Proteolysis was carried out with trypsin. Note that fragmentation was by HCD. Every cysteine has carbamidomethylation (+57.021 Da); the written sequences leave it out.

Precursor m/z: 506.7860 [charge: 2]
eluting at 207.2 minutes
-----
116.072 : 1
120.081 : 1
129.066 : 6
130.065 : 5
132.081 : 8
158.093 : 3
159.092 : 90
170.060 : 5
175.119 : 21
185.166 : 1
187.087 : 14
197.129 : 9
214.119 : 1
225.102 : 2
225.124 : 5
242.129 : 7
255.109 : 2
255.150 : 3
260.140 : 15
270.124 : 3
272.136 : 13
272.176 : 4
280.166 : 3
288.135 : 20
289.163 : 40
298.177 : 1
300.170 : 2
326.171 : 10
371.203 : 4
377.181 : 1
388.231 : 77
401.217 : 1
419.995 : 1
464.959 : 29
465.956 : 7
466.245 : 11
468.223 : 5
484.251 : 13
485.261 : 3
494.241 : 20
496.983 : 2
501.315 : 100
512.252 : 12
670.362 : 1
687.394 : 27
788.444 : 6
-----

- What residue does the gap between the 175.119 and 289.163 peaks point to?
  gap=114.044; residue=asparagine (N); residue mass=114.043

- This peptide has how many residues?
  Peptide length = 8 residues.

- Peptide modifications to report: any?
  Yes, it bears cyclisation to pyroglutamate on the N-terminus.

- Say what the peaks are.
  175.119 = y1 +R, 289.163 = y2 +N, 388.231 = y3 +V, 501.315 = y4 +L, 687.394 = y5 +W, 788.444 = y6 +T, 225.124 = b2 +(pyro)-QL, 326.171 = b3 +T, 512.252 = b4 +W, 158.093 = y1-NH3, 272.136 = y2-NH3, 371.203 = y3-NH3, 494.241 = b4-H2O, 197.129 = a2, 298.177 = a3, 214.119 = int(VN), 260.140 = int(TW-CO), 270.124 = int(TW-H2O), 272.176 = int(WL-CO), 288.135 = int(TW), 300.170 = int(WL), 401.217 = int(LTW), 159.092 = immonium W

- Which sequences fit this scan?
  (pyro)-QLTWLVNR
Reliability: almost certain, 99%

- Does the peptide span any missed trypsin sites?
  No site was missed.

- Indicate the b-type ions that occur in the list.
  b2, b3 and b4.